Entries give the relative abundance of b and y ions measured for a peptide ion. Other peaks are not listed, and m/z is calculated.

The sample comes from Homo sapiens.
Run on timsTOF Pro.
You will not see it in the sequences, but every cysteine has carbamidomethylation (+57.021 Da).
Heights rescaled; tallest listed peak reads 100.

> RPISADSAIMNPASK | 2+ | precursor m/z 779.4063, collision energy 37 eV
234.145 : 45 "y2+"
367.245 : 35 "b3+"
402.235 : 100 "y4+"
516.278 : 68 "y5+"
525.314 : 5 "b5+"
640.341 : 49 "b6+"
727.373 : 59 "b7+"
760.402 : 7 "y7+"
798.410 : 39 "b8+"
911.495 : 26 "b9+"
918.471 : 51 "y9+"
1042.535 : 58 "b10+"
1156.578 : 52 "b11+"
1191.567 : 38 "y12+"
1324.668 : 22 "b13+"

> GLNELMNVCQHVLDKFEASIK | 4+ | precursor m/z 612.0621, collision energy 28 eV
575.329 : 100 "y10++"
694.377 : 77 "y6+"
787.903 : 72 "y13++"
837.438 : 69 "y14++"
894.459 : 32 "y15++"
937.499 : 69 "y8+"
1050.583 : 49 "y9+"

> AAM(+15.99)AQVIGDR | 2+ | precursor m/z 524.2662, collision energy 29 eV
460.251 : 83 "y4+"
489.213 : 50 "b5+"
559.320 : 69 "y5+"
588.281 : 80 "b6+"
687.378 : 100 "y6+"
758.416 : 96 "y7+"
873.413 : 64 "b9+"
905.451 : 52 "y8+"

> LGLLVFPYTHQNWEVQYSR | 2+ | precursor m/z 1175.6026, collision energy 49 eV
425.214 : 46 "y3+"
496.349 : 88 "b5+"
553.273 : 100 "y4+"
643.418 : 53 "b6+"
740.471 : 33 "b7+"
1081.506 : 65 "y8+"
1346.624 : 72 "y10+"

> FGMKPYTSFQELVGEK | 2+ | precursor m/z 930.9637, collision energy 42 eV
276.155 : 100 "y2+"
432.245 : 68 "y4+"
464.233 : 76 "b4+"
674.372 : 46 "y6+"
724.349 : 20 "b6+"
825.396 : 91 "b7+"
1059.497 : 70 "b9+"
1137.579 : 84 "y10+"
1187.555 : 58 "b10+"
1397.695 : 9 "y12+"
1429.682 : 45 "b12+"

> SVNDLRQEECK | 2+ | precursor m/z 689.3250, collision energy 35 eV
301.151 : 86 "b3+"
307.143 : 94 "y2+"
565.229 : 100 "y4+"
813.421 : 53 "b7+"
849.388 : 11 "y6+"
942.464 : 53 "b8+"
962.472 : 27 "y7+"
1071.506 : 82 "b9+"
1077.499 : 38 "y8+"
1191.542 : 53 "y9+"
1231.537 : 72 "b10+"

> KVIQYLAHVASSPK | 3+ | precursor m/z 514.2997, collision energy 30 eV
244.166 : 41 "y2+"
341.255 : 22 "b3+"
363.201 : 34 "y7++"
398.719 : 34 "y8++"
418.230 : 27 "y4+"
455.261 : 23 "y9++"
489.267 : 72 "y5+"
526.816 : 30 "b9++"
536.793 : 31 "y10++"
562.335 : 26 "b10++"
588.335 : 100 "y6+"
600.822 : 42 "y11++"
605.851 : 27 "b11++"
632.377 : 33 "b5+"
649.367 : 29 "b12++"
657.364 : 15 "y12++"
697.893 : 16 "b13++"
706.898 : 30 "y13++"
725.394 : 43 "y7+"
745.461 : 43 "b6+"
796.431 : 35 "y8+"
816.498 : 63 "b7+"
909.515 : 9 "y9+"
953.557 : 24 "b8+"
1072.579 : 15 "y10+"
1200.637 : 15 "y11+"